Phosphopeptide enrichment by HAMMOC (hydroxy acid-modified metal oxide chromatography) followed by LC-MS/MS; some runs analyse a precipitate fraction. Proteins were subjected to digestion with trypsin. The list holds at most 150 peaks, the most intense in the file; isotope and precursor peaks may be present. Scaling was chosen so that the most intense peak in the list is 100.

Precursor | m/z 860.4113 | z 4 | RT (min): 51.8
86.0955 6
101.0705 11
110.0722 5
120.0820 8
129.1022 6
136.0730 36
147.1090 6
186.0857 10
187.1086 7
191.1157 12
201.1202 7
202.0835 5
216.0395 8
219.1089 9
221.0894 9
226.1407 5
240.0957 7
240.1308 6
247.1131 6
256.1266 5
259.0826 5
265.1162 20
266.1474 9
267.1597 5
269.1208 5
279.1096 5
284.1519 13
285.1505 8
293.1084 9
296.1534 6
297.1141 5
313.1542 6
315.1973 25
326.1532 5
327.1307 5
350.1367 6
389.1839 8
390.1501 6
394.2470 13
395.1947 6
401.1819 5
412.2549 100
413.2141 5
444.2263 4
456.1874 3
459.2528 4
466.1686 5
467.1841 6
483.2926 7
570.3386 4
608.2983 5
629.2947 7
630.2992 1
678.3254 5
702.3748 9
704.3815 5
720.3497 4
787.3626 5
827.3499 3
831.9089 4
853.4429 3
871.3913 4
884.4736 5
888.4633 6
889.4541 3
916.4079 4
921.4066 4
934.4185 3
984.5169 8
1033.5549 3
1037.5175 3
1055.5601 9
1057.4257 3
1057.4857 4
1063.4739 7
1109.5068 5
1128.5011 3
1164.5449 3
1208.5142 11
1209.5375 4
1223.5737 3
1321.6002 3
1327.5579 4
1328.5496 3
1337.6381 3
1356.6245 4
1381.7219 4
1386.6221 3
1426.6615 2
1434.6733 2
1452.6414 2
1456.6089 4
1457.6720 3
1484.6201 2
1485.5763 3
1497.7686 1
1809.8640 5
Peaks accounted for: imm. L/I = 86.0955, imm. Q = 101.0705, imm. F = 120.0820, y1-H2O = 129.1022, imm. Y = 136.0730, y1 = 147.1090, internal QG = 186.0857, internal AF-CO = 191.1157, y2-NH3 = 201.1202, internal AF = 219.1089, internal SAP = 256.1266, a2 = 265.1162, internal APP = 266.1474, internal QGV = 285.1505, b2 = 293.1084, y3 = 315.1973, internal M(ox)LQ = 389.1839, y4-H2O = 394.2470, internal DRE = 401.1819, y4 = 412.2549, internal QQGV = 413.2141, internal RESA = 444.2263, y5 = 483.2926, y6 = 570.3386, b7 = 921.4066, y10 = 984.5169, y20-H2O++ = 1033.5549, y11-H2O = 1037.5175, y11 = 1055.5601, b10 = 1208.5142, b10 M+1 = 1209.5375, y25++ = 1337.6381, y14 = 1381.7219, y26-NH3++ = 1386.6221, b25-NH3++ = 1426.6615, a12 = 1456.6089, b12 = 1484.6201
Call: YEEEVDRESAFEM(ox)LQQGVQVATGQQSAPPAK (90%)
Chemical formula: C146H228N40O54S
Calculated monoisotopic mass: 3437.6045 Da
Mass error: +3.4 ppm
Explained intensity: 58%
Cleavages seen: 13 of 30
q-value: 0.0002
Observed mass: 3437.616 Da
Stretches of unproven order: Y1-E2, E3-D6, E8-A10, F11-E12, M13-G17, V18-V20, T22-Q25, P29-A30